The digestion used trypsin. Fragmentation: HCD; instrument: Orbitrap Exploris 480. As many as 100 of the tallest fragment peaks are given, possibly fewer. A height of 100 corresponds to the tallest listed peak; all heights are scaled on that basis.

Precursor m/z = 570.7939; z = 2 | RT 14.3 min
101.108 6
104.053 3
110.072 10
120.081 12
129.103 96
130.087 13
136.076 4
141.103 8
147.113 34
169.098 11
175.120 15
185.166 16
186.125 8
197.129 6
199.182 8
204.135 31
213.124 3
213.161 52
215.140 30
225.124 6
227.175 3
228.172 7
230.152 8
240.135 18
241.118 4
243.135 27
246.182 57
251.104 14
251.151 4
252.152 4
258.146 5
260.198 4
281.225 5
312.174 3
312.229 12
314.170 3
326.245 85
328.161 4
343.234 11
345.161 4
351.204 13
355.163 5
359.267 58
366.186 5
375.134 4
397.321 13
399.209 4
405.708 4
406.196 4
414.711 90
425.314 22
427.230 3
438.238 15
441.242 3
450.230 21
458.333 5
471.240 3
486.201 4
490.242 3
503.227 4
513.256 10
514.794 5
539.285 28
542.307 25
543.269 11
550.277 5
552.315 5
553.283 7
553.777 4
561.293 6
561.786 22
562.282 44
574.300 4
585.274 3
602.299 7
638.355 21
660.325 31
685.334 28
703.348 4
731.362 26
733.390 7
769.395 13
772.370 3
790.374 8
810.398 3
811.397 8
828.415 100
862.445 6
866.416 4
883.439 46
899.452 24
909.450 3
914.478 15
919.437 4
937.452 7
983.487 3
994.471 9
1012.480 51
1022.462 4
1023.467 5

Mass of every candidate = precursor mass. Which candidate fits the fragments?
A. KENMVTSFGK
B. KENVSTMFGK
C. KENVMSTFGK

A, KENMVTSFGK.

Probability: 99%
Peaks accounted for: {"147.113": "y(1)", "204.135": "y(2)", "351.204": "y(3)", "438.238": "y(4)", "539.285": "y(5)", "638.355": "y(6)", "769.395": "y(7)", "883.439": "y(8)", "1012.480": "y(9)", "258.146": "b(2)", "503.227": "b(4)", "602.299": "b(5)", "703.348": "b(6)", "790.374": "b(7)", "937.452": "b(8)", "994.471": "b(9)", "129.103": "y(1)-H2O", "130.087": "y(1)-NH3", "186.125": "y(2)-H2O", "866.416": "y(8)-NH3", "240.135": "b(2)-H2O", "241.118": "b(2)-NH3", "355.163": "b(3)-NH3", "486.201": "b(4)-NH3", "585.274": "b(5)-NH3", "685.334": "b(6)-H2O", "772.370": "b(7)-H2O", "919.437": "b(8)-H2O", "101.108": "a(1)", "230.152": "a(2)", "909.450": "a(8)", "561.786": "precursor-H2O++", "562.282": "precursor-NH3++", "345.161": "int NMV", "375.134": "int ENM", "104.053": "immonium M", "120.081": "immonium F"}